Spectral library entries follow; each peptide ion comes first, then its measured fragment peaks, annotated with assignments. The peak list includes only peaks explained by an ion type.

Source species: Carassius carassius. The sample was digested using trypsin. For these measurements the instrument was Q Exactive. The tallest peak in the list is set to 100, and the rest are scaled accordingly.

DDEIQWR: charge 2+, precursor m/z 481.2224
	mz=159.091 int=11.4 (imm W)
	mz=175.118 int=30.6 (y1)
	mz=231.061 int=36.0 (b2)
	mz=360.103 int=22.4 (b3)
	mz=361.198 int=32.7 (y2)
	mz=489.254 int=91.0 (y3)
	mz=602.339 int=100.0 (y4)
	mz=731.382 int=86.4 (y5)
How sure: 99%

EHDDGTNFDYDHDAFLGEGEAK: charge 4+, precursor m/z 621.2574
	mz=159.076 int=4.2 (internal GT)
	mz=187.071 int=5.7 (internal DA)
	mz=200.139 int=4.0 (y2-H2O)
	mz=218.149 int=23.9 (y2)
	mz=249.098 int=18.9 (b2-H2O)
	mz=253.093 int=8.1 (internal HD)
	mz=267.108 int=8.3 (b2)
	mz=382.134 int=4.3 (b3)
	mz=404.212 int=20.6 (y4)
	mz=479.150 int=5.6 (b4-H2O)
	mz=533.251 int=6.2 (y5)
	mz=573.255 int=5.9 (y6-NH3)
	mz=590.277 int=100.0 (y6)
	mz=637.224 int=6.1 (b6-H2O)
	mz=685.346 int=9.7 (y7-H2O)
	mz=703.362 int=25.5 (y7)
	mz=751.260 int=6.4 (b7-H2O)
	mz=769.270 int=9.5 (b7)
	mz=781.274 int=8.6 (b13++)
	mz=783.836 int=8.3 (y14++)
	mz=1543.536 int=41.6 (b13-H2O)
	mz=1632.571 int=24.8 (b14)
How sure: 99%

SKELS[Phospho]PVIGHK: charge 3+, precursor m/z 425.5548
	mz=167.093 int=2.3 (internal GH-CO)
	mz=169.133 int=5.9 (internal PV-CO)
	mz=171.113 int=1.4 (internal IG)
	mz=195.088 int=15.1 (internal GH)
	mz=197.128 int=2.7 (internal PV)
	mz=199.108 int=1.3 (b2-NH3)
	mz=216.134 int=9.2 (b2)
	mz=266.162 int=8.9 (y2-H2O)
	mz=284.171 int=13.4 (y2)
	mz=308.171 int=21.3 (internal IGH)
	mz=323.182 int=7.5 (y3-H2O)
	mz=325.701 int=4.4 (y6++)
	mz=341.193 int=40.1 (y3)
	mz=345.176 int=2.7 (b3)
	mz=362.205 int=1.4 (b7-H3PO4++)
	mz=409.206 int=1.3 (y7++)
	mz=436.267 int=16.8 (y4-H2O)
	mz=440.250 int=4.3 (b4-H2O)
	mz=454.277 int=100.0 (y4)
	mz=458.262 int=1.8 (b4)
	mz=481.277 int=4.9 (y9-H3PO4++)
	mz=527.283 int=22.2 (b5-H3PO4)
	mz=545.318 int=1.7 (y10-H3PO4++)
	mz=553.347 int=23.2 (y5)
	mz=624.334 int=78.8 (b6-H3PO4)
	mz=650.394 int=4.7 (y6)
	mz=719.419 int=18.7 (y7-H3PO4)
	mz=723.403 int=35.4 (b7-H3PO4)
	mz=832.500 int=5.0 (y8-H3PO4)
How sure: 99%